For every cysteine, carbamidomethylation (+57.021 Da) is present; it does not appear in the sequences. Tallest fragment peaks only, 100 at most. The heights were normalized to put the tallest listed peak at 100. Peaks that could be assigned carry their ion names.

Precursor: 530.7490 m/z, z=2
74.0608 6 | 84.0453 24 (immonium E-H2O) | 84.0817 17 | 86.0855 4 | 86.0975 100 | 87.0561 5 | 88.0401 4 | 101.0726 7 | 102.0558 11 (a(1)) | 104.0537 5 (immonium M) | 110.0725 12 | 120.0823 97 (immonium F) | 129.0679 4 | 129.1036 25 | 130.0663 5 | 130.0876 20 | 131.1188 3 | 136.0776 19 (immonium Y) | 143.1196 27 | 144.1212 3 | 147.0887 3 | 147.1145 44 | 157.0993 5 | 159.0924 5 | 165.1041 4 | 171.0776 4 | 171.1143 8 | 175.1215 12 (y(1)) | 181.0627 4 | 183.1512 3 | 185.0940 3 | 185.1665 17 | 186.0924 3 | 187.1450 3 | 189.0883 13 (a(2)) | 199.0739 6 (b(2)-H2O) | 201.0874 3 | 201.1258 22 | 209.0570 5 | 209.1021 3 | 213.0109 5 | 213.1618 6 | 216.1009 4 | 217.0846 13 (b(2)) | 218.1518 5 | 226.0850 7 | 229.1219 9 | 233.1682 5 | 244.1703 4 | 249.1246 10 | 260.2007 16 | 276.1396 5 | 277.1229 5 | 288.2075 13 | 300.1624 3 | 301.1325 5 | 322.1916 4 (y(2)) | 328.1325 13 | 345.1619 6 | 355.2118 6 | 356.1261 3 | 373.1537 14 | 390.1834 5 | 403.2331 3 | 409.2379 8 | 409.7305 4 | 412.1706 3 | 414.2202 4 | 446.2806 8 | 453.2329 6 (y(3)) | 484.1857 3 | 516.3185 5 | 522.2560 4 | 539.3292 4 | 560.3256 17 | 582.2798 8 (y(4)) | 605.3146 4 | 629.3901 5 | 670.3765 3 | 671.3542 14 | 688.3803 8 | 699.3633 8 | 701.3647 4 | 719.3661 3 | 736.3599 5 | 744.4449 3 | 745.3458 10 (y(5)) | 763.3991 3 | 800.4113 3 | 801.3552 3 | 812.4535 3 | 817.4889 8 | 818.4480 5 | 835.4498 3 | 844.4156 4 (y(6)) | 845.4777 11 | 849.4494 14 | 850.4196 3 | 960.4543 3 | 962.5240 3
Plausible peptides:
  ESVYEMFR (confidence 0.85)
  something else (confidence 0.15)
Mods: none
Formula: C47H69N11O15S
Theoretical neutral mass: 1059.4695 Da
Precursor error: +13.1 ppm
Share of listed intensity explained: 25%
Backbone bonds with an ion: 6 of 7
Taxon: Homo sapiens
Neutral mass: 1059.483 Da
Peptide ends: one end was not made by the enzyme
Residues the ladder does not order: E1-S2

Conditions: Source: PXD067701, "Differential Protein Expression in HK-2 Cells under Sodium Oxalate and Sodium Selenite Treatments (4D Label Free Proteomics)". The sample under study is from Homo sapiens. Conditions of this sample: strain: HK-2; material: cells. Enzymatic digestion was performed using trypsin. Data were collected with HCD fragmentation on Q Exactive.